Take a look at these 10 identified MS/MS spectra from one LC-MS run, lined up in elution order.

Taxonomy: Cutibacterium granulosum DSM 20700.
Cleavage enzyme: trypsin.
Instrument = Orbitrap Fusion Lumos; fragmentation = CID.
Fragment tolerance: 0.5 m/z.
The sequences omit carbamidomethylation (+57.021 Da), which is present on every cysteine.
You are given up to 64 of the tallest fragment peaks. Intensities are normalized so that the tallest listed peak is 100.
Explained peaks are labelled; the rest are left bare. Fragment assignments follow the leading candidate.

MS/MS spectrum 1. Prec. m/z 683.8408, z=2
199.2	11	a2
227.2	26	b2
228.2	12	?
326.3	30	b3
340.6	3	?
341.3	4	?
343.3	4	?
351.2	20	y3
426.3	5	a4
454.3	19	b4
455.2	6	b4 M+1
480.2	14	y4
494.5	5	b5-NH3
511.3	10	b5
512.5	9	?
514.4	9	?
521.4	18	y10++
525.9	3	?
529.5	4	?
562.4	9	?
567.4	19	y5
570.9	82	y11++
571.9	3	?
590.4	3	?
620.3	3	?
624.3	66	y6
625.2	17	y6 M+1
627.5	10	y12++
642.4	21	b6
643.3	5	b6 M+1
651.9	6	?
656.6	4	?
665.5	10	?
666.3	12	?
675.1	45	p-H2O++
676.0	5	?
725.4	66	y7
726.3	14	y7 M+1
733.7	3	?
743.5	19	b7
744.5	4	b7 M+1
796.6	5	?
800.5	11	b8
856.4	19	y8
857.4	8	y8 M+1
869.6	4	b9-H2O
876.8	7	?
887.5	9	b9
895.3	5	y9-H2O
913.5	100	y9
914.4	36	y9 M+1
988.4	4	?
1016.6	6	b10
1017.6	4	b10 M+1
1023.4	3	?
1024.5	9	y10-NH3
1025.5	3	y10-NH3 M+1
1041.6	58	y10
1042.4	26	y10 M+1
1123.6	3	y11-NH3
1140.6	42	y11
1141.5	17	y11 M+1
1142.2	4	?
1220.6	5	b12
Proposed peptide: IIVQGMTGSEGM[Oxidation]K, very high, 99%

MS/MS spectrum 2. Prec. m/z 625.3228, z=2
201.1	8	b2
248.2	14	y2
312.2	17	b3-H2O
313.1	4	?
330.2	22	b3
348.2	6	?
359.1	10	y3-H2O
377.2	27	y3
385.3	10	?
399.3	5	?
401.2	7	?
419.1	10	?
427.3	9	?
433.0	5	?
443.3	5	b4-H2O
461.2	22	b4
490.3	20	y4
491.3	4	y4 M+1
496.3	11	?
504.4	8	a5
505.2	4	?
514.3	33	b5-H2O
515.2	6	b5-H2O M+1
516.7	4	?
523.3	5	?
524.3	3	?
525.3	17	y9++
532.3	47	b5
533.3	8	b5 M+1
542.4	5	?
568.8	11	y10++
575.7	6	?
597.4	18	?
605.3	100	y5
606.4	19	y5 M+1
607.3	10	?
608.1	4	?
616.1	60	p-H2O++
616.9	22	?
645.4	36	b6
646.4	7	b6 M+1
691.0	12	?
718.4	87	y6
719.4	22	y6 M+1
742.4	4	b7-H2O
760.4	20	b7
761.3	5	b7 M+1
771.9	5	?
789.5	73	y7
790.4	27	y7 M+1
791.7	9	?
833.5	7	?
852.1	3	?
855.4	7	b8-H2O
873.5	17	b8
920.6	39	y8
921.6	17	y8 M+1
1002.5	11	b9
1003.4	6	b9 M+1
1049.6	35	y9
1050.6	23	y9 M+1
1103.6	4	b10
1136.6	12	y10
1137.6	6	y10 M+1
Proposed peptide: LSEMAIDIETK, very high, 99%

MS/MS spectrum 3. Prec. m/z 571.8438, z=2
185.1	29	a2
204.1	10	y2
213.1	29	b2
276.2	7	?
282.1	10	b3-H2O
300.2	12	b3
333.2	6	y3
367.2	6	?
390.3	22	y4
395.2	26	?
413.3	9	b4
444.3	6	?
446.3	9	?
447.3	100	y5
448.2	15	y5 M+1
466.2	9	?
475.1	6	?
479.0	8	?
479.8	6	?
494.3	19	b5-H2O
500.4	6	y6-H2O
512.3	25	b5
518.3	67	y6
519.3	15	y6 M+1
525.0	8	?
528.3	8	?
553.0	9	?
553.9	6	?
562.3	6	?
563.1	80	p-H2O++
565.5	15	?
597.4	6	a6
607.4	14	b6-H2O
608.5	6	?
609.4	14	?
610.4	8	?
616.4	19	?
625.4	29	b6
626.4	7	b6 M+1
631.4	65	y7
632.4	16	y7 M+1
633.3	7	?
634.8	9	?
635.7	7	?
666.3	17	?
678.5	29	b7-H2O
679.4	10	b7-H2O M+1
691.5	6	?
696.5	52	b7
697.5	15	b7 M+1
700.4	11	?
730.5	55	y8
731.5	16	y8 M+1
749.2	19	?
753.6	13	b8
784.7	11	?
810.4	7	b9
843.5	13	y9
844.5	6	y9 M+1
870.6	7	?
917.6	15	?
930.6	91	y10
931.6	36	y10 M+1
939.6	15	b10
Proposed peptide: VLSIVLAGGEGK, very high, 99%

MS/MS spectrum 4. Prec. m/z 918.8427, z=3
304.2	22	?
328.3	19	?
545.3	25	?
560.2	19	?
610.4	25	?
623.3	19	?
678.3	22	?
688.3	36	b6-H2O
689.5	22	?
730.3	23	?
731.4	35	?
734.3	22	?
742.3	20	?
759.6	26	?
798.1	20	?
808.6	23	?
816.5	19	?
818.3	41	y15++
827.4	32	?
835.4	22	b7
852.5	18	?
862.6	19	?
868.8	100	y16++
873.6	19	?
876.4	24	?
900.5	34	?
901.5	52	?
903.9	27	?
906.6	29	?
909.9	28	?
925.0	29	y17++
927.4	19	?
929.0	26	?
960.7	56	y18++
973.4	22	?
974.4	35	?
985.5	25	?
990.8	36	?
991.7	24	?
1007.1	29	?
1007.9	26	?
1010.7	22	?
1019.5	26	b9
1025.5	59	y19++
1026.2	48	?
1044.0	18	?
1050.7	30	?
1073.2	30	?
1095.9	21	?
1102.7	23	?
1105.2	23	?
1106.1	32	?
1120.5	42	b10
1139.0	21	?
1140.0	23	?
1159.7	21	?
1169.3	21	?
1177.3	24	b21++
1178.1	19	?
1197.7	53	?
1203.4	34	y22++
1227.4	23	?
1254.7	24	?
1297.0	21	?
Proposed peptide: M[Oxidation]TTQDIEAITPQTLINIRPVTAAIK, high, 90%

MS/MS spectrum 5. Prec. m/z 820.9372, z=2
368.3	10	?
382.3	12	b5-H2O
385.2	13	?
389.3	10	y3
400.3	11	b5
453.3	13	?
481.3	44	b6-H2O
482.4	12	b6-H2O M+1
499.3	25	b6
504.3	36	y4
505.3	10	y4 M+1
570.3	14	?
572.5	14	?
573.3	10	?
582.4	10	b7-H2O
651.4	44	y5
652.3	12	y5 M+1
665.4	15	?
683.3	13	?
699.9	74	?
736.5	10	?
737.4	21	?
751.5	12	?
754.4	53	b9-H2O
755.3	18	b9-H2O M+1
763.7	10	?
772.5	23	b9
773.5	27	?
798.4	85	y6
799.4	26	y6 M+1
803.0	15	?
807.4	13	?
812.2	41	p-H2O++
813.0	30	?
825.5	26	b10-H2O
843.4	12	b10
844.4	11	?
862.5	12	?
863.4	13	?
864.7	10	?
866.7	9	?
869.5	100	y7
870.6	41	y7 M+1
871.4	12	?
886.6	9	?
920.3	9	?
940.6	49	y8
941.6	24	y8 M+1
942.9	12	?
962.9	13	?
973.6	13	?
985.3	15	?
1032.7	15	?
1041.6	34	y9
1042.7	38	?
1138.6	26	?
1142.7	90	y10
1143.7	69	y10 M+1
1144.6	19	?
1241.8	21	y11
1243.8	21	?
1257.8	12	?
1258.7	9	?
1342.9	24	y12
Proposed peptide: AGGLTVTTAAFFDTIR, very high, 99%

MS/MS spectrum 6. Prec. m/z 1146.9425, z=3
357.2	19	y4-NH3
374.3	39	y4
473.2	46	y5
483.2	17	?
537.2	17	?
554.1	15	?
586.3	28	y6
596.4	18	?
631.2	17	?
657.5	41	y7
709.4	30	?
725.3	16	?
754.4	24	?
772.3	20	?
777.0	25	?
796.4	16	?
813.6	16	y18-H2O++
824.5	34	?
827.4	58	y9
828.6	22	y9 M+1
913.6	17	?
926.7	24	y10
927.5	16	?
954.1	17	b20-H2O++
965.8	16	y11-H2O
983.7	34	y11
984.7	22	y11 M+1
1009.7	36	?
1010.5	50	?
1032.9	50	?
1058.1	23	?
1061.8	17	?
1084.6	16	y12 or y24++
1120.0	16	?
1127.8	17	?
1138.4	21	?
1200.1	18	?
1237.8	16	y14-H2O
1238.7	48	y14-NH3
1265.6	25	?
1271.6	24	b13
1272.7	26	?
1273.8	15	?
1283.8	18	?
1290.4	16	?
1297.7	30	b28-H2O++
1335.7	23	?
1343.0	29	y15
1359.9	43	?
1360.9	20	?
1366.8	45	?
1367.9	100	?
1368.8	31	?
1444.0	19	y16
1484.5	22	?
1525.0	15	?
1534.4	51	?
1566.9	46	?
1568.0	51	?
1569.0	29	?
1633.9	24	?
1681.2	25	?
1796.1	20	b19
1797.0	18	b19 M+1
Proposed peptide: SIIDAAEASGDLKPGGTIVEATSGNTGVGLALVGAAR, high, 90%

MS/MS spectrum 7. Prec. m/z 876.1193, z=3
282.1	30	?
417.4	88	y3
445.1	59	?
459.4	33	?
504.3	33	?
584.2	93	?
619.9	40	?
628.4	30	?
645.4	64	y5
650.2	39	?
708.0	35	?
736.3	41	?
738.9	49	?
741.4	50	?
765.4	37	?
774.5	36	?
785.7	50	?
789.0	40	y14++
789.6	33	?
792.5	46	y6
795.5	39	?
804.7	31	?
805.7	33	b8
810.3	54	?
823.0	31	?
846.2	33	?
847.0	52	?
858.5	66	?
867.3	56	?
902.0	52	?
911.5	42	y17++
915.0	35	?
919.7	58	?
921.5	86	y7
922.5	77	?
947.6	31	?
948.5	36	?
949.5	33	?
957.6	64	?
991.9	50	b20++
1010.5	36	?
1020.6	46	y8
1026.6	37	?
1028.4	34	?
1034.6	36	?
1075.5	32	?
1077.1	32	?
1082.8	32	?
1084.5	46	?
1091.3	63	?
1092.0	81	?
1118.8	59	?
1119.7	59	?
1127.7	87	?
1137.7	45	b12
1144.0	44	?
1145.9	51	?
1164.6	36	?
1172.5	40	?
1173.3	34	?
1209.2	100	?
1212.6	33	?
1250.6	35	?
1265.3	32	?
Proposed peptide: LEAAGLHISGTSPDGSLVEFVELER, high, 90%

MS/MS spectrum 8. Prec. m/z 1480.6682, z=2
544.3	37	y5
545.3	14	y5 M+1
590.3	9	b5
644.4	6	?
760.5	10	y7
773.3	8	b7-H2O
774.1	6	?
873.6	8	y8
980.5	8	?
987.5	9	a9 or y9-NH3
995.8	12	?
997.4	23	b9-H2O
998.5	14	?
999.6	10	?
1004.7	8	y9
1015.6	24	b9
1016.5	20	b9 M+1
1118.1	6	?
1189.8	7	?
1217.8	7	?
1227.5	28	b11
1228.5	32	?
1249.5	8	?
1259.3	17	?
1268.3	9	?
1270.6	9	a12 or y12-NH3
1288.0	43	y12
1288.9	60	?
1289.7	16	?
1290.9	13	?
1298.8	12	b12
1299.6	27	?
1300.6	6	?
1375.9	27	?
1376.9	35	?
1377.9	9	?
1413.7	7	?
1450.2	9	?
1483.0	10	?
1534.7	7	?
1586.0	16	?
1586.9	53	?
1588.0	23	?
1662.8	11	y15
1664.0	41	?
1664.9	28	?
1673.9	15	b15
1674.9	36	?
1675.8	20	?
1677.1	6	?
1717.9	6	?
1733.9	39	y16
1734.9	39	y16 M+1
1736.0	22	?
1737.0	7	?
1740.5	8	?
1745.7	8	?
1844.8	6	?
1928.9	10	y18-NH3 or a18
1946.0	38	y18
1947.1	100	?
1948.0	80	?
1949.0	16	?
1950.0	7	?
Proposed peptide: [Gln->pyro-Glu]-QTVDYNSSHPDAPYDAVLMITDGNPTR, high, 90%

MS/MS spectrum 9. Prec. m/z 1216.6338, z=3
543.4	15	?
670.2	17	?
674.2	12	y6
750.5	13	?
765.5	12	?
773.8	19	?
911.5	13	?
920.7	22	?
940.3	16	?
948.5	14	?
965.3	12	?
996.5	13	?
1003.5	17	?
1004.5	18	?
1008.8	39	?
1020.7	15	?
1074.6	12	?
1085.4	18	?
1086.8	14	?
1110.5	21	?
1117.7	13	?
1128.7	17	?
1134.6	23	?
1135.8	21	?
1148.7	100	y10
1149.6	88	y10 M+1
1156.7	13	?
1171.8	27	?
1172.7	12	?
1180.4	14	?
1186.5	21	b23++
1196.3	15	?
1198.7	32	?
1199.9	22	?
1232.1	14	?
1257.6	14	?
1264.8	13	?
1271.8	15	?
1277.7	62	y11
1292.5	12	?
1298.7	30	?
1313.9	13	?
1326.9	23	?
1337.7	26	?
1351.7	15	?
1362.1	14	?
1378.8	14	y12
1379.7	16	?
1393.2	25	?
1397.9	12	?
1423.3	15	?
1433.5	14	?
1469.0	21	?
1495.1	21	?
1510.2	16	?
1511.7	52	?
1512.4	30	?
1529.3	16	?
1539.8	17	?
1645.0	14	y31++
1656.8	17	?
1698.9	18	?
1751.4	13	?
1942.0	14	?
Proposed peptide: LFVIGEAGLTTALHEAGFILTDTEPDYVVLGETR, high, 90%

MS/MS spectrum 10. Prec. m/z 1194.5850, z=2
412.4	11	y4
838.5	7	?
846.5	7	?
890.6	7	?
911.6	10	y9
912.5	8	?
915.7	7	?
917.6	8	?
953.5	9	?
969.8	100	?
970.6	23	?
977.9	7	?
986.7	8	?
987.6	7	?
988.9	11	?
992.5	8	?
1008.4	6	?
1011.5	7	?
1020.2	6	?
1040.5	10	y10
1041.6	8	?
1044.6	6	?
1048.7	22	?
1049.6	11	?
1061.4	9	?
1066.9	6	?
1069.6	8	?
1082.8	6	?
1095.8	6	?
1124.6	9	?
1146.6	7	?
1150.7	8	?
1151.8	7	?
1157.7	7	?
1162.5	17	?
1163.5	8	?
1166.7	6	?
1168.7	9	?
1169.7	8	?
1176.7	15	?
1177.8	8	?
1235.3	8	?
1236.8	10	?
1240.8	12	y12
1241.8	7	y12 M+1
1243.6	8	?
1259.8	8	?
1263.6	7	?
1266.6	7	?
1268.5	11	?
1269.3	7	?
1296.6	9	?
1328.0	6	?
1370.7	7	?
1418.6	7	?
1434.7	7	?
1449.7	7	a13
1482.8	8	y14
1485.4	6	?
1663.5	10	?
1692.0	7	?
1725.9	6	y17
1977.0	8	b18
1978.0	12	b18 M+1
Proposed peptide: FTWVEGGEELSLEAELGEPPAK, high, 90%